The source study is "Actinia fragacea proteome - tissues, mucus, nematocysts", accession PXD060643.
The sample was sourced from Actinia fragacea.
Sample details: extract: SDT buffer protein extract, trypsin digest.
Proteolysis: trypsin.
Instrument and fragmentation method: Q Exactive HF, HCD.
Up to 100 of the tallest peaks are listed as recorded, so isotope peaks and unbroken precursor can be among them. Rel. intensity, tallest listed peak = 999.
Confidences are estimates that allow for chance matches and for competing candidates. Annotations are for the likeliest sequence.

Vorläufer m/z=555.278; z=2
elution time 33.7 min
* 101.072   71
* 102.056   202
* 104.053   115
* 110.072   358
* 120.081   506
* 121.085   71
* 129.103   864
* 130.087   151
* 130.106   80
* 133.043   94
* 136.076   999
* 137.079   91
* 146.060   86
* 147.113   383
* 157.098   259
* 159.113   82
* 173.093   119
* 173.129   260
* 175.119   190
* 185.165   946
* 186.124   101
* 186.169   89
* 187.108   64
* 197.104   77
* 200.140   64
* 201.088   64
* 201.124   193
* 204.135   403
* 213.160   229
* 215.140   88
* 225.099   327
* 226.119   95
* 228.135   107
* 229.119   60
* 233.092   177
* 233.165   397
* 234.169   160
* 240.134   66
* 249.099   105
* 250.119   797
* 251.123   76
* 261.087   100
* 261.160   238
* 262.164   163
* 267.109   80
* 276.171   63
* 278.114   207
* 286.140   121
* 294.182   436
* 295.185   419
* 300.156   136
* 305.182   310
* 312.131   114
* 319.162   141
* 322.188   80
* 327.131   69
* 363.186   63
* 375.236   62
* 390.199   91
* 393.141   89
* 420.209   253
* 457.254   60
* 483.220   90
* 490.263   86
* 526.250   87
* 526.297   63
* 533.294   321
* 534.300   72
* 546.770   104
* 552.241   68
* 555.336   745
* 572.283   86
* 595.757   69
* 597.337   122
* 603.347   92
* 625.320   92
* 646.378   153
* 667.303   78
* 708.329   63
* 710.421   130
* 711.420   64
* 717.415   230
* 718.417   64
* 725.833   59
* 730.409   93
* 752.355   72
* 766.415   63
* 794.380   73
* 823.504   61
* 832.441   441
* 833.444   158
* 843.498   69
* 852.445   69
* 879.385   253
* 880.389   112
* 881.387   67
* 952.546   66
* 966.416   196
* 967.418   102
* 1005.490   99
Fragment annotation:
129.10,y1-H2O
130.09,y1-NH3
130.11,y1-H2O isotope
136.08,Imm-Y
137.08,Imm-Y isotope
147.11,y1
186.12,y2-H2O
187.11,y2-NH3
204.14,y2
250.12,a2
251.12,a2 isotope
261.09,b2-NH3
278.11,b2
300.16,int DAI
305.18,y3
393.14,b3
420.21,y4
533.29,y5
534.30,y5 isotope
546.77,precursor-NH3++
646.38,y6
717.42,y7
718.42,y7 isotope
832.44,y8
833.44,y8 isotope
Possible peptides:
1. NYDAIIDTGK (0.99)
Modified residues: none
Explained intensity: 37%
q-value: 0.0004
Protein match: Glycine N-methyltransferase (LOC116294365, A0A6P8HN73)
Residues: 179-188
Precursor neutral mass: 1108.541 Da